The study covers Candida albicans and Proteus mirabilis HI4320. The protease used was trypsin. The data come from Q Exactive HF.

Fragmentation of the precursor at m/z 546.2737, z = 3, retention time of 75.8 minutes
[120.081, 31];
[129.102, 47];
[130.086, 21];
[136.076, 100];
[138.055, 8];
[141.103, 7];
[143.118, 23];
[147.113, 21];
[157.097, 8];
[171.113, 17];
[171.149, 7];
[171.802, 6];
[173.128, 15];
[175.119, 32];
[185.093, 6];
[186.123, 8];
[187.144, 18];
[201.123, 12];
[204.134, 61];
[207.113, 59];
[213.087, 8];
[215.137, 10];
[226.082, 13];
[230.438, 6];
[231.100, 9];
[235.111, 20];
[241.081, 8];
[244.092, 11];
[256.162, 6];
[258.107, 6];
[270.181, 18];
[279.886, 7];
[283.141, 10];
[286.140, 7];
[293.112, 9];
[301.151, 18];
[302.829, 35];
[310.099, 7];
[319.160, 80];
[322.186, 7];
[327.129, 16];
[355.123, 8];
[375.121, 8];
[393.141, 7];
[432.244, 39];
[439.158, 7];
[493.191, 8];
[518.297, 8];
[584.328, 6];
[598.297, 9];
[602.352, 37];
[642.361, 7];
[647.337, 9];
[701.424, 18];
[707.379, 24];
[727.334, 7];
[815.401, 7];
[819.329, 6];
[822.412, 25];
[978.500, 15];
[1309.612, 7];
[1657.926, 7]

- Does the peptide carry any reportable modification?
  Reportable modification: yes; deamidation on N13.

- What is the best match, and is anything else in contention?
  AYEENETVVGIIN[+0.9840]GK - near certain, 99%

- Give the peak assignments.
  147.113 → y1
204.134 → y2
319.160 → y3
432.244 → y4
602.352 → y6
701.424 → y7
235.111 → b2
493.191 → b4
129.102 → y1-H2O
130.086 → y1-NH3
186.123 → y2-H2O
301.151 → y3-H2O
819.329 → b7-H2O
207.113 → a2
143.118 → internal-GI-CO
157.097 → internal-VG
171.113 → internal-GI
173.128 → internal-TV-CO
201.123 → internal-TV
213.087 → internal-ET-H2O
226.082 → internal-EN-H2O
231.100 → internal-ET
244.092 → internal-EN
270.181 → internal-VGI
286.140 → internal-IN[+0.9840]G
293.112 → internal-YE
136.076 → Imm-Y

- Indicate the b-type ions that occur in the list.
  b2 and b4.

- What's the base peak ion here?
  That peak, m/z 136.076, is Imm-Y: the immonium ion of tyrosine.

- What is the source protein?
  30S ribosomal protein S1 (rpsA, B4ET27, Proteus mirabilis), residues 101 to 115.

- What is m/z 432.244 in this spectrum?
  m/z: 432.244 | Ion: y4 | Description: the last 4 residues (INGK), charge 1+